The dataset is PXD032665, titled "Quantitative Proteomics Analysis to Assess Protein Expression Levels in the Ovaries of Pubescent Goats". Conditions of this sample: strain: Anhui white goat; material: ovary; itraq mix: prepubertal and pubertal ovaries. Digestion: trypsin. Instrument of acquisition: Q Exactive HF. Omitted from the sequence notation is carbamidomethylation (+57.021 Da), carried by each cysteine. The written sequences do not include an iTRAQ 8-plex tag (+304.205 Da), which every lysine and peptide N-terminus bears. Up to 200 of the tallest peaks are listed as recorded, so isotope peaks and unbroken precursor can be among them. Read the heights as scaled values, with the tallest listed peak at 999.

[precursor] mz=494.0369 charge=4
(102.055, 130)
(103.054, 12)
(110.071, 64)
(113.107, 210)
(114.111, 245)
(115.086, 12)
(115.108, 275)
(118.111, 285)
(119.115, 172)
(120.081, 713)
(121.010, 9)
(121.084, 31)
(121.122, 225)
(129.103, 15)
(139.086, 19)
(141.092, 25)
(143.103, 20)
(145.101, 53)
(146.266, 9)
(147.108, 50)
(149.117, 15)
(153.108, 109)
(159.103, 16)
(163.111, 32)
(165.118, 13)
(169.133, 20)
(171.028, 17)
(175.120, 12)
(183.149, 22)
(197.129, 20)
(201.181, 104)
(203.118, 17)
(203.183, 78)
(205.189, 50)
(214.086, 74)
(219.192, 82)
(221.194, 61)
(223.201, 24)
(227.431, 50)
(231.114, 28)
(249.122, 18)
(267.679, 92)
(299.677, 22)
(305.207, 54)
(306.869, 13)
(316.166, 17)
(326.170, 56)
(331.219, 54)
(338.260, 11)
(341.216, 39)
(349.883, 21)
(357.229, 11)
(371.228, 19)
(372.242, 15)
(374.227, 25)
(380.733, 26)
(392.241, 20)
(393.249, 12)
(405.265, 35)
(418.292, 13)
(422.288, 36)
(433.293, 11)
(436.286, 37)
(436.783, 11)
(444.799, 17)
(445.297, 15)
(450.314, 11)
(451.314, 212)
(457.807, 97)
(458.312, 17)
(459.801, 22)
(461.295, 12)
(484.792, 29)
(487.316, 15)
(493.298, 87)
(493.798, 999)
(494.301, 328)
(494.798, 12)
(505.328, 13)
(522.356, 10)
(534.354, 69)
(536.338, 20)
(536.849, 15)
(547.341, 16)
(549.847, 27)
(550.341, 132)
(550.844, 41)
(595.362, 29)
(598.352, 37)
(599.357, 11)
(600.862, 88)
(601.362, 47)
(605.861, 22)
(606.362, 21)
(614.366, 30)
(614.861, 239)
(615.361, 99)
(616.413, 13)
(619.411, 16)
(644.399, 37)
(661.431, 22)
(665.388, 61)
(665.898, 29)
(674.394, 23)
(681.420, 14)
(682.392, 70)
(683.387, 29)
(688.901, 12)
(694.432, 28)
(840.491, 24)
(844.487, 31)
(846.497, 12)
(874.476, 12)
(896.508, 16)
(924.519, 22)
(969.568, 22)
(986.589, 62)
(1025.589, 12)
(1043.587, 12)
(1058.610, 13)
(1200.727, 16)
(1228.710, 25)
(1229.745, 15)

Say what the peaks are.
reporter 118.111 | reporter 115.108 | reporter 114.111 | b8++ 614.861 | reporter 121.122 | y1 451.314 | reporter 113.107 | reporter 119.115 | b7++ 550.341 | Imm-E 102.055 | b8++ 13C 615.361 | y2-CH4SO++ 267.679 | y2-CH4SO 534.354 | b6 986.589 | PLD internal 326.170 | b3++ 331.219 | b7++ 13C 550.844 | b5++ 436.286 | b3-NH3 644.399 | y2 598.352 | b6-H2O++ 484.792 | b8 1228.710 | y2++ 299.677 | b3 661.431 | b8-H2O++ 605.861 | b6-NH3 969.568 | b8-H2O++ 13C 606.362 | b1 392.241 | b4-NH3++ 371.228 | a8 1200.727 | b2-H2O 487.316 | y3-CH4SO 681.420 | b2 505.328 | y4 874.476 | b5++ 13C 436.783 | y2 13C 599.357

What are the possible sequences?
- SLRPLDIEFM[Oxidation]K [85%]
- SLRPLDLEFM[Oxidation]K [15%]

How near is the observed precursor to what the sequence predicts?
Taking 494.0392 as the calculated m/z, the error equals -4.7 ppm.